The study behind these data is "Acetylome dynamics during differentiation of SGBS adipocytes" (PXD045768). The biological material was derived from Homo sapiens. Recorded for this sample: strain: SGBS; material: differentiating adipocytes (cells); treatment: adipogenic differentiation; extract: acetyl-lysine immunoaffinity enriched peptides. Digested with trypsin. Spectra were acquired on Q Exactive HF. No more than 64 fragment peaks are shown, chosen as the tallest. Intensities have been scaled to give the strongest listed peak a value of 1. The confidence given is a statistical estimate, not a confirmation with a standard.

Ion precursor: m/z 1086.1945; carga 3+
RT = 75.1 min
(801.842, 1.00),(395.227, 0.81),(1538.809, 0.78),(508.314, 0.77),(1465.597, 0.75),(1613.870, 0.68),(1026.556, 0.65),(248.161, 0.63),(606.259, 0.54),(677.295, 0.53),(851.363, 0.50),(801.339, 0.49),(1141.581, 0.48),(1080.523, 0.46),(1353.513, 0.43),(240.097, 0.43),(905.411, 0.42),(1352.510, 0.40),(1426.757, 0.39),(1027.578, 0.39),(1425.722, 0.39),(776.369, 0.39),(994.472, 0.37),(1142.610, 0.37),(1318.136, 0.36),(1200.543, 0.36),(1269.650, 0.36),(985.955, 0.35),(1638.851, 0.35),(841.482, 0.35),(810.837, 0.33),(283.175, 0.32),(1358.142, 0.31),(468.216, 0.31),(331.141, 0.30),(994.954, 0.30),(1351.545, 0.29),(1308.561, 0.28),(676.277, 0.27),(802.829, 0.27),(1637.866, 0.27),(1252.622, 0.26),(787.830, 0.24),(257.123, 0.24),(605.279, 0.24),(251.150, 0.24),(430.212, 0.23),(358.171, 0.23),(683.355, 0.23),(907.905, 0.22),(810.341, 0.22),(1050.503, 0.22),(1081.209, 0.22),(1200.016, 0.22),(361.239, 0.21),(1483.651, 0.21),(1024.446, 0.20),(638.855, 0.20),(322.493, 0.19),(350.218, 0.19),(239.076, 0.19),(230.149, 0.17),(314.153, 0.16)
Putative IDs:
* QQTQHAVEGDC[Carbamidomethyl]DIHVLK[Formyl]QDGQFSVLFTK - 0.40
Observed mass: 3255.562 Da
Assignments: 801.842 is b14-NH3++; 395.227 is y3; 1538.809 is y13; 508.314 is y4; 1465.597 is b13-NH3; 1026.556 is y9; 248.161 is y2; 606.259 is b5-NH3; 677.295 is b6-NH3; 851.363 is b15-NH3++; 801.339 is b14-H2O++; 1141.581 is y10; 1080.523 is p-NH3+++; 1353.513 is b12-NH3 13C; 240.097 is b2-NH3; 905.411 is b8-NH3; 1352.510 is b12-NH3; 1425.722 is y12; 776.369 is b7-NH3; 994.472 is b17++; 1269.650 is y11; 985.955 is b17-NH3++; 841.482 is y7; 810.837 is b14++ 13C; 468.216 is b4-H2O; 1351.545 is b12-H2O; 676.277 is b12-H2O++; 1637.866 is y14; 1252.622 is y11-NH3; 257.123 is b2; 605.279 is b5-H2O; 251.150 is int IH; 358.171 is b3; 907.905 is b16-NH3++; 810.341 is b14++; 1200.016 is b21-NH3++; 350.218 is int IHV; 230.149 is y2-H2O